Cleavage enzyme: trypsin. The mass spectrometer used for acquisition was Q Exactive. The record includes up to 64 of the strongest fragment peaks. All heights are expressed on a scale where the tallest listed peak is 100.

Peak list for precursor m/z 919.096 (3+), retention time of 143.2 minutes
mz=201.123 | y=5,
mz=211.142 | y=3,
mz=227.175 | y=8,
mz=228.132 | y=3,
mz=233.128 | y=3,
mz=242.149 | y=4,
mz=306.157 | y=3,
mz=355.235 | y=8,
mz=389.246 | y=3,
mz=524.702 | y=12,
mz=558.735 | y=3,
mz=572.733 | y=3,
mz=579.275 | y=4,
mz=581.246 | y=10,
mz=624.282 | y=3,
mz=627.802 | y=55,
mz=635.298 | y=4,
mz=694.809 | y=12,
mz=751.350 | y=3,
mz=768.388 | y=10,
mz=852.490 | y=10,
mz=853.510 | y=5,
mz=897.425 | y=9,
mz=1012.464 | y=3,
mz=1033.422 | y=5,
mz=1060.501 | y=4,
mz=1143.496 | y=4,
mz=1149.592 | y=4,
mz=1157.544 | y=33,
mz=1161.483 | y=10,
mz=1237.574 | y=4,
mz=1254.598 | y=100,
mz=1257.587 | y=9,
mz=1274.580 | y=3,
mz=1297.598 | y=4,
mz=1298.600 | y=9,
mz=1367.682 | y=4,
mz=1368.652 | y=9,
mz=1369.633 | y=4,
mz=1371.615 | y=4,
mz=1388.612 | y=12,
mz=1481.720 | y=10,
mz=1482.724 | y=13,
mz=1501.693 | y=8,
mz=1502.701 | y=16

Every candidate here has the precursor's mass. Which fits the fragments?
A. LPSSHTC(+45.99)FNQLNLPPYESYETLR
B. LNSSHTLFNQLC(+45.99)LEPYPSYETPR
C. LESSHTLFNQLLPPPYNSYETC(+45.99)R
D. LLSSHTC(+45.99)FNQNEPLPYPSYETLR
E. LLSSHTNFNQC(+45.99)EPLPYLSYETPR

Answer A: LPSSHTC(+45.99)FNQLNLPPYESYETLR. Match counts for b and y ions: 19 for A, 2 for B, 3 for C, 3 for D and 1 for E.

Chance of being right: 99%
Matched peaks:
211.142,b2
228.132,int LN
242.149,int QL
389.246,y3
572.733,b10-17^2
579.275,y9^2
581.246,b10^2
627.802,y10^2
694.809,b12^2
751.350,b13^2
768.388,y6
897.425,y7
1033.422,b9
1060.501,y8
1157.544,y9
1161.483,b10
1237.574,y10-17
1254.598,y10
1274.580,b11
1367.682,y11
1388.612,b12
1481.720,y12
1482.724,y12 M+1
1501.693,b13